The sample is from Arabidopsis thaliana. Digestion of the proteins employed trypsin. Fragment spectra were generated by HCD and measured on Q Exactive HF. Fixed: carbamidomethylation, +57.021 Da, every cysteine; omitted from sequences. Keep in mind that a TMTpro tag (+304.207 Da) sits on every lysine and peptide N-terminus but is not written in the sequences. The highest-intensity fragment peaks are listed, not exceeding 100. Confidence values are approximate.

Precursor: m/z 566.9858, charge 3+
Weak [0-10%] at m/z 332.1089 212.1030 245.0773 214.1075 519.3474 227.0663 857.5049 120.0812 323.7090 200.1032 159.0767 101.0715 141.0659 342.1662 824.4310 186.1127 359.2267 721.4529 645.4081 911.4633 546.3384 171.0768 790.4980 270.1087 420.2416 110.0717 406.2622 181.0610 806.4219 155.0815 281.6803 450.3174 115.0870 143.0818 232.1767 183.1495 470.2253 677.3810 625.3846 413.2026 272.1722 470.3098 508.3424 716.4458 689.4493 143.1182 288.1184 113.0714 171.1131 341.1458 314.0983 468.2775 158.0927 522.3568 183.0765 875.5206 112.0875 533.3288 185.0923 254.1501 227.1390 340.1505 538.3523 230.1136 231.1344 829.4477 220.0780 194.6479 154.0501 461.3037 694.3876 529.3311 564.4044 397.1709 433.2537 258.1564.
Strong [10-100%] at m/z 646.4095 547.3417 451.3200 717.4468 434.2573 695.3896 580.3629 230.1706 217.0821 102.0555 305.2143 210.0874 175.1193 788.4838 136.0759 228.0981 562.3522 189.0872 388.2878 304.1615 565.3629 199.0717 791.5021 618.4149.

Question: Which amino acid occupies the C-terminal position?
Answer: It is lysine (K).

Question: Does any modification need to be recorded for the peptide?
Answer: None.

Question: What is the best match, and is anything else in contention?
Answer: ELVAASEDEK [99%]

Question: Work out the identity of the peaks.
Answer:
- 451.3200: y1
- 580.3629: y2
- 695.3896: y3
- 824.4310: y4
- 911.4633: y5
- 434.2573: b1
- 547.3417: b2
- 646.4095: b3
- 717.4468: b4
- 788.4838: b5
- 875.5206: b6
- 562.3522: y2-H2O
- 281.6803: y2-H2O++
- 677.3810: y3-H2O
- 806.4219: y4-H2O
- 529.3311: b2-H2O
- 857.5049: b6-H2O
- 406.2622: a1
- 519.3474: a2
- 618.4149: a3
- 689.4493: a4
- 115.0870: internal-AA-CO
- 141.0659: internal-AS-H2O
- 143.0818: internal-AA
- 143.1182: internal-VA-CO
- 159.0767: internal-AS
- 171.1131: internal-VA
- 189.0872: internal-SE-CO
- 199.0717: internal-SE-H2O
- 212.1030: internal-AAS-H2O
- 217.0821: internal-SE
- 227.0663: internal-ED-H2O
- 230.1136: internal-AAS
- 245.0773: internal-ED
- 270.1087: internal-ASE-H2O
- 288.1184: internal-ASE
- 314.0983: internal-SED-H2O
- 332.1089: internal-SED
- 102.0555: Imm-E
- 305.2143: whole tag

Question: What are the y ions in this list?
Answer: y1, y2, y3, y4 and y5.

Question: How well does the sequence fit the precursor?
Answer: Calculated m/z 566.9850 implies an error of +1.3 ppm.

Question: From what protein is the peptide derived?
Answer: Protein disulfide-isomerase like 2-1 (PDIL2-1, O22263), residues 275 to 284 (shared; other genes: 3).

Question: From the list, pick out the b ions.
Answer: b1, b2, b3, b4, b5 and b6.